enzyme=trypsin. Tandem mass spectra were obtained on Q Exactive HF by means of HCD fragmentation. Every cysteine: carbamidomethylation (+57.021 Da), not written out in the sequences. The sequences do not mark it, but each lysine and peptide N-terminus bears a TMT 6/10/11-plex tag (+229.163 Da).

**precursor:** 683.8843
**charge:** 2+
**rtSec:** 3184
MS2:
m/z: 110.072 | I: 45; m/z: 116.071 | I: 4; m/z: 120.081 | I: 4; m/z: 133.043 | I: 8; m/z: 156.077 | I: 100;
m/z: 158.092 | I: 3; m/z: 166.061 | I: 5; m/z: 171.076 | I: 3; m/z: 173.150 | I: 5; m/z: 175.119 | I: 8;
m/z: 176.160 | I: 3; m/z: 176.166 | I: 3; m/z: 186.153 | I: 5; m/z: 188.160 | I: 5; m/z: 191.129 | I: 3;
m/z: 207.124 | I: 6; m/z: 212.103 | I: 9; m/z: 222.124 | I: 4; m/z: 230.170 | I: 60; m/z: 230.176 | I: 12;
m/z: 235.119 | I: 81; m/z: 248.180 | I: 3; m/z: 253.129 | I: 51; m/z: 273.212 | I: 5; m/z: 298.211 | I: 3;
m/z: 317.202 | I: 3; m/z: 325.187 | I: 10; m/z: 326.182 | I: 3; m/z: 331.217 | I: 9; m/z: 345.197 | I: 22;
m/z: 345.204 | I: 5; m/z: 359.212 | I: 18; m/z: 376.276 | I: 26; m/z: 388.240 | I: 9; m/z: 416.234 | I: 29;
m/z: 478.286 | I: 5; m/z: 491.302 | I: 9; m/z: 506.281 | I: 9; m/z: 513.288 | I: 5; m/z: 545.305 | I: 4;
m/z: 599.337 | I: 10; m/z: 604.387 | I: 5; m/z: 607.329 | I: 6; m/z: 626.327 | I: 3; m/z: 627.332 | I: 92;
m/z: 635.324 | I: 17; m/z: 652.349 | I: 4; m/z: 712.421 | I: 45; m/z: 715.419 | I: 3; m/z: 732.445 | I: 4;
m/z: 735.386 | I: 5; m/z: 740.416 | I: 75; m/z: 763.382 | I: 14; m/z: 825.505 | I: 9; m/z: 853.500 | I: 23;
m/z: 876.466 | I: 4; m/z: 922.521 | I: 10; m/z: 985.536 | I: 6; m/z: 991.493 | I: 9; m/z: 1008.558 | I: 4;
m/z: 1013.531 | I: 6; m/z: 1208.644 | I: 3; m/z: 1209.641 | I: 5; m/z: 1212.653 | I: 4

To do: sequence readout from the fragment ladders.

The precursor m/z of 683.8843 at charge 2+ translates to a neutral mass of 1365.754 Da.

Stepping through the y ions from the C-terminus, beginning from water plus a proton (19.018):
y1 376.276: +357.258 = K(+229.16)
y2 491.302: +115.026 = D
y3 604.387: +113.085 = L/I
y4 732.445: +128.058 = Q
y6 1008.558: +276.113 = possibly E + F
Subtract the last y ion from the whole peptide (MH+): 358.20 = E with the terminal +229.16

The b series goes from the N-terminus, and its starting value is a proton (1.007):
b1 359.212: +358.205 = E with the terminal +229.16
b2 506.281: +147.069 = F
b3 635.324: +129.043 = E
b4 763.382: +128.058 = Q
b5 876.466: +113.084 = L/I
b6 991.493: +115.027 = D
Remainder from the last b ion to MH+ minus water: 357.26 = K(+229.16)

The matching sequence is EFEQIDK, which has a calculated mass of 1365.755 Da. Note that the steps do not separate L from I.

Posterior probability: 99%
Ion assignments:
376.276 → y1 +K
491.302 → y2 +D
604.387 → y3 +I
732.445 → y4 +Q
1008.558 → y6 +FE
359.212 → b1 +E
506.281 → b2 +F
635.324 → b3 +E
763.382 → b4 +Q
876.466 → b5 +I
991.493 → b6 +D
715.419 → y4-NH3
331.217 → a1
478.286 → a2
607.329 → a3
735.386 → a4
120.081 → imm(F)
230.170 → tag ion